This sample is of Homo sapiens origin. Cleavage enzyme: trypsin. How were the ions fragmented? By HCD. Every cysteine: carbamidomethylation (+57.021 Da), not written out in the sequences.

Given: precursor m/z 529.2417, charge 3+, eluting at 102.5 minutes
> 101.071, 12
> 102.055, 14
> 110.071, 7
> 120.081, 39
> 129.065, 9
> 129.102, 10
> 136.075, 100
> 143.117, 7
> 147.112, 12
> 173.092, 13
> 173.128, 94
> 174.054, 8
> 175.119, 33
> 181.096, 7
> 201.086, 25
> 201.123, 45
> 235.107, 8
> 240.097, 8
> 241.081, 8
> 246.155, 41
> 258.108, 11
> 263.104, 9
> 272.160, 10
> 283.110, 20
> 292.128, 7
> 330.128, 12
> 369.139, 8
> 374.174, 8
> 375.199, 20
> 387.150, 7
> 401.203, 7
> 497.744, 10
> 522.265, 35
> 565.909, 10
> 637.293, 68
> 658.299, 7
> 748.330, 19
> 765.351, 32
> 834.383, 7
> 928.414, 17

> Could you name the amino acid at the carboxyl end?
The residue is arginine (R).

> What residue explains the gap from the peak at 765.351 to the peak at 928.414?
Gap: 163.063 | Match: tyrosine (Y) | Residue mass: 163.063

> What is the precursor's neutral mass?
Subtract 1.00728 from the m/z and multiply the result by 3: 1584.703 Da.

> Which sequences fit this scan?
SLAEEQYQDFEAR
Assignment confidence: 0.99

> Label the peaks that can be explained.
101.071,Q immonium
102.055,E immonium
120.081,F immonium
136.075,Y immonium
173.092,internal AE-CO
173.128,a2
175.119,y1
201.086,internal AE
201.123,b2
235.107,internal DF-CO
240.097,internal EQ-H2O
246.155,y2
258.108,internal EQ
263.104,internal DF
272.160,b3
292.128,internal QY
330.128,internal AEE
369.139,internal EEQ-H2O
374.174,y6-H2O^2
375.199,y3
387.150,internal EEQ
401.203,b4
522.265,y4
637.293,y5
658.299,b6
748.330,y6-NH3
765.351,y6
928.414,y7

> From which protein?
Probable phospholipid-transporting ATPase IIA (ATP9A, O75110), residues 605 to 617.

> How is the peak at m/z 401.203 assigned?
The m/z 401.203 peak is b4, meaning the first 4 residues (SLAE), charge 1+.

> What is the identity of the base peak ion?
m/z 136.075 is labelled Y immonium, which refers to the immonium ion of tyrosine.

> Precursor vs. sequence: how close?
That is an error of -1.5 ppm, since the calculated m/z is 529.2425.